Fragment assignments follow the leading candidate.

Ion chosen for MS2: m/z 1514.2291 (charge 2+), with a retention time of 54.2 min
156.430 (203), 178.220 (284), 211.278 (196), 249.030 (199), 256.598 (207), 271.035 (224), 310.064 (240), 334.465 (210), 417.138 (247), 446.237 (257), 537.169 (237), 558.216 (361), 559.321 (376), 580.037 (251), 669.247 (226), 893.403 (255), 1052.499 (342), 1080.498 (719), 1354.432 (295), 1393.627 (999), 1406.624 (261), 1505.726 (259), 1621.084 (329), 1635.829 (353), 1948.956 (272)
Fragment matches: 446.24 [y5], 559.32 [y6], 558.22 [b4], 1080.50 [b8], 1393.63 [b11], 1052.50 [a8], 1505.73 [p-NH3++]
Proposed peptides:
1. (ac)-REDDFVYLPTDPLASTSYENILGGNAK | 35%
2. another sequence or form | 65%

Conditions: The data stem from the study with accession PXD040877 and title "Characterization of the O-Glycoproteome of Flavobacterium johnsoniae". Material from Flavobacterium johnsoniae UW101 was analysed. Conditions of this sample: strain: UW101; extract: SDS-PAGE gel bands, trypsin digest. The peptides come from proteins digested with trypsin. Instrument: Orbitrap Fusion Lumos.